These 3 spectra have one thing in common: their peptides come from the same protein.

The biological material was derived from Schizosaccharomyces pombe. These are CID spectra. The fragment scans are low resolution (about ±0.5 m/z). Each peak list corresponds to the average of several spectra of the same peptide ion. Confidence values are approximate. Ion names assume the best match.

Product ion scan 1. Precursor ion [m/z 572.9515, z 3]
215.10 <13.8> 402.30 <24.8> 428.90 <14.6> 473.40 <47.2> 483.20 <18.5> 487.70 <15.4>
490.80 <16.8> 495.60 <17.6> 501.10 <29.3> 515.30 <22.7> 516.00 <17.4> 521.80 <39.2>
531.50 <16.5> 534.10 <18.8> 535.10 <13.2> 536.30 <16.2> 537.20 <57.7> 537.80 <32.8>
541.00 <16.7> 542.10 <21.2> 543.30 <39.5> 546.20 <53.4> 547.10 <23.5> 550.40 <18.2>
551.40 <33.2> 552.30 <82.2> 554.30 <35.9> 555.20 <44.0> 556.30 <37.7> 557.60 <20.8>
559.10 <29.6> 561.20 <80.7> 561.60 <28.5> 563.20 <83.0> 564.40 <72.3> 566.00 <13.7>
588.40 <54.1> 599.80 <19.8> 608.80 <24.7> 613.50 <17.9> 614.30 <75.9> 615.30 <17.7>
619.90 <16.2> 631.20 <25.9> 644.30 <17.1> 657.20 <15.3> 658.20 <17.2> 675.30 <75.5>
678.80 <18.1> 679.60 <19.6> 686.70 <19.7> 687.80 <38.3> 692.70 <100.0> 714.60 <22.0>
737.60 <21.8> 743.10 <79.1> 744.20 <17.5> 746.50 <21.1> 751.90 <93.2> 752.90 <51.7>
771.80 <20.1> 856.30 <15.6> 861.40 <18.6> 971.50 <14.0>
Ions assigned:
215.10 → b2+
402.30 → y3+
428.90 → b8++
473.40 → y4+
483.20 → b5-H2O+
487.70 → y9++
501.10 → b5+
521.80 → b10++
552.30 → y10++
588.40 → y5+
608.80 → y11++
614.30 → b6+
615.30 → b6+ isotope
644.30 → y12++
658.20 → b13++ or y6-NH3+
675.30 → y6+
687.80 → y13++
746.50 → y7+
751.90 → y14++
771.80 → b15++
856.30 → b8+
861.40 → y8+
971.50 → b9+
Call: DVQSAIELDASDANLR
Chance of being right: 0.99

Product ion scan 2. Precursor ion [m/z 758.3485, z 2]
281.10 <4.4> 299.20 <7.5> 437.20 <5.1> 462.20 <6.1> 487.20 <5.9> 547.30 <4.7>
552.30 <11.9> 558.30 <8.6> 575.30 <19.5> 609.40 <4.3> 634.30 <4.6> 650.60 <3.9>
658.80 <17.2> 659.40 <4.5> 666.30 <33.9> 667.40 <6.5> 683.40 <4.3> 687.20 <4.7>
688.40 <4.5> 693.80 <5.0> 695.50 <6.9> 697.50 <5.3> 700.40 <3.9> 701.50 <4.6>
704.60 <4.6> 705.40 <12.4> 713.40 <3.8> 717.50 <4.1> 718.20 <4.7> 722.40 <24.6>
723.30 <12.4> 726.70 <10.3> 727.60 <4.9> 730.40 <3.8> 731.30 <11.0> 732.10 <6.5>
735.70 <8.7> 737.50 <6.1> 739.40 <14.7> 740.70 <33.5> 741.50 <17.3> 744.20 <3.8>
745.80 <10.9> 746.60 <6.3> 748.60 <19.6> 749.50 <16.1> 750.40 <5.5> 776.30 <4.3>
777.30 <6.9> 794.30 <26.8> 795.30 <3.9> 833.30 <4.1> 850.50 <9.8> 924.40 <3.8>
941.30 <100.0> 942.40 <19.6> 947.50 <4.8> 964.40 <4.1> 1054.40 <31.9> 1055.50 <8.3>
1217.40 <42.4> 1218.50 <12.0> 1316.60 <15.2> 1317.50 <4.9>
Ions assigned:
281.10 → b3-H2O+
299.20 → b3+
437.20 → y3+
462.20 → b4+
547.30 → a5+
552.30 → y4+
558.30 → b5-NH3+
575.30 → b5+
609.40 → y9++
658.80 → y10++
666.30 → y5+
667.40 → y5+ isotope
705.40 → b6-NH3+
722.40 → b6+
723.30 → b6+ isotope
776.30 → y6-H2O+
777.30 → y6-NH3+
794.30 → y6+
795.30 → y6+ isotope
833.30 → b7-NH3+
850.50 → b7+
924.40 → y7-NH3+
941.30 → y7+
942.40 → y7+ isotope
947.50 → b8-NH3+
964.40 → b8+
1054.40 → y8+
1055.50 → y8+ isotope
1217.40 → y9+
1218.50 → y9+ isotope
1316.60 → y10+
1317.50 → y10+ isotope
Call: AQVYIFQNDM[+15.9949]DR
Chance of being right: 0.99

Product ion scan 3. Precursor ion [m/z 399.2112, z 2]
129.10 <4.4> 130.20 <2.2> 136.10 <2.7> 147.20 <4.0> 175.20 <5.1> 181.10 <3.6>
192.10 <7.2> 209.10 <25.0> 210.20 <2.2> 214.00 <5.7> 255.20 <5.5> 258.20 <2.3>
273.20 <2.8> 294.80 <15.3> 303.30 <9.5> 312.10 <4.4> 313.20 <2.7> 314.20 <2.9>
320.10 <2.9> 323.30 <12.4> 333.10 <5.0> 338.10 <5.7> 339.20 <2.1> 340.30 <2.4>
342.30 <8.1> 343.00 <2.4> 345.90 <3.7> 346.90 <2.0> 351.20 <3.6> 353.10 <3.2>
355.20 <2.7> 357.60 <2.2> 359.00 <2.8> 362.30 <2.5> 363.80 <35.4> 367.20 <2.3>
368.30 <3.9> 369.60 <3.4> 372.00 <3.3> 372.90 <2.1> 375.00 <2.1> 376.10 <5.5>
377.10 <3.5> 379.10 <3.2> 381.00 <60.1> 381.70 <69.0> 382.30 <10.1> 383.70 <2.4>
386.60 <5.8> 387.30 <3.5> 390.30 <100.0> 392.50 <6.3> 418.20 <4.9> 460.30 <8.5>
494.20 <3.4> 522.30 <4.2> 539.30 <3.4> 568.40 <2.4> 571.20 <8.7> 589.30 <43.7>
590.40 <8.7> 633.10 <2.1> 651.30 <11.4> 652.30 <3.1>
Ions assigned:
129.10 → y1-H2O+
147.20 → y1+
181.10 → a2+
209.10 → b2+
320.10 → b3-H2O+
338.10 → b3+
363.80 → y6++
390.30 → precursor-H2O++
460.30 → y4+
522.30 → b5+
589.30 → y5+
590.40 → y5+ isotope
651.30 → b6+
652.30 → b6+ isotope
Call: AHEALEK
Chance of being right: 0.98

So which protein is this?
DnaJ homolog subfamily C member 7 homolog (SPBC543.02c, Q9HGM9).

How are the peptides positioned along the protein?
AQVYIFQNDMDR (150-161), AHEALEK (304-310), DVQSAIELDASDANLR (317-332).

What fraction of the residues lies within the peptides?
Covered residues: 35/476 (7%).